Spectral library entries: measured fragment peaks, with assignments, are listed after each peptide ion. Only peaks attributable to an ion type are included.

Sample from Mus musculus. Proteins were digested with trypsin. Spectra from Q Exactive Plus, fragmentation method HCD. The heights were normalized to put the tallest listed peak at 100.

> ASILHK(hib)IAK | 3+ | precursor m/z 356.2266
110.072 [89] = immonium H
129.103 [55] = y1-H2O
130.087 [40] = y1-NH3
131.082 [30] = a2
147.113 [41] = y1
159.077 [14] = b2
200.140 [8] = y2-H2O
201.124 [26] = y2-NH3
218.150 [41] = y2
331.235 [13] = y3
341.717 [39] = y5²⁺
364.235 [8] = int(ILH)
398.258 [8] = y6²⁺
399.262 [10] = int(K(hib)IA)
451.268 [9] = int(SILH)
465.283 [100] = int(LHK(hib))
536.322 [14] = int(HK(hib)IA)
545.367 [42] = y4
578.368 [16] = int(ILHK(hib))
665.401 [11] = y5-NH3
682.428 [26] = y5
795.515 [10] = y6
How sure: 90%